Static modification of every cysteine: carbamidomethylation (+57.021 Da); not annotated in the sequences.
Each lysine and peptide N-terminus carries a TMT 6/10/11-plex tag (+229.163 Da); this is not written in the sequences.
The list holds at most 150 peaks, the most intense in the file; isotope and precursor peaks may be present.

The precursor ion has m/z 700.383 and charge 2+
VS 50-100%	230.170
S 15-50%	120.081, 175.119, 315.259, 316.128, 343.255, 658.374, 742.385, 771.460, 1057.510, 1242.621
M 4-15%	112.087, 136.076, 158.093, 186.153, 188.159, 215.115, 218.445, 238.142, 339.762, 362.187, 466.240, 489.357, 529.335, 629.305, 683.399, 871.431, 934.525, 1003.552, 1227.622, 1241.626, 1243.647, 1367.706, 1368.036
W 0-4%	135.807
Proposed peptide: LWEIYSFGR [confident]
Modifications: only the fixed ones; Chemical formula: C65[13C]4H99N14[15N]O16; Share of listed intensity explained: 82%; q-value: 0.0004; From protein: Tyrosine-protein kinase CSK (CSK, P41240); Taxon: Homo sapiens; Order not shown by the fragments: S6-G8
Ion assignments: 230.170 is cleaved tag, 658.374 is b3, 315.259 is a1, 343.255 is b1, 175.119 is y1, 771.460 is b4, 1057.510 is y8, 316.128 is int. WE, 120.081 is imm. F, 742.385 is y6, 136.076 is imm. Y, 934.525 is b5, 871.431 is y7, 158.093 is y1-NH3, 529.335 is b2, 215.115 is y2-NH3, 466.240 is y4, 1003.552 is b6-H2O, 629.305 is y5, 112.087 is imm. R-NH3

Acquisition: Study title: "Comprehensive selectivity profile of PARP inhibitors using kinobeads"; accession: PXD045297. Sample origin: Homo sapiens. The protease used was trypsin.